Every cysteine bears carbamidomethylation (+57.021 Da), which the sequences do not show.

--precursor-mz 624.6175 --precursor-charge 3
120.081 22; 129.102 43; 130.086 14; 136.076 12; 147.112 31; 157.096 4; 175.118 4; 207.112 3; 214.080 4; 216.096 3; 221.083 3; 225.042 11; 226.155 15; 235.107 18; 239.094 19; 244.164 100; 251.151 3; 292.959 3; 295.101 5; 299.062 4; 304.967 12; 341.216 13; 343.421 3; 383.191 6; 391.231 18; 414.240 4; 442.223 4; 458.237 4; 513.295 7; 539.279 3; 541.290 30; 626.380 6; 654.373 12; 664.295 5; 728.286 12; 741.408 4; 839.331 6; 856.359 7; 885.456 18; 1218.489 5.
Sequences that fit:
* GRPMVISSGMQSM(+15.99)DTMK (70%)
* GRPMVISSGMQSMDTM(+15.99)K (30%)
The fragments leave the site open.
Observed mass: 1870.831 Da
Marked peaks for the leading candidate:
  147.112 y1
  728.286 y6
  856.359 y7
  1218.489 y11
  442.223 b4
  541.290 b5
  654.373 b6
  741.408 b7
  885.456 b9
  129.102 y1-H2O
  130.086 y1-NH3
  664.295 y6-CH4SO
  839.331 y7-NH3
  513.295 a5
  626.380 a6

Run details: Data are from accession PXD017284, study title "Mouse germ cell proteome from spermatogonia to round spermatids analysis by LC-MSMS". Organism of origin: Mus musculus. Recorded for this sample: material: male germ cells; fraction: fraction 4. Digestion was done with trypsin. Instrument used: Q Exactive HF. Fragmentation used: HCD.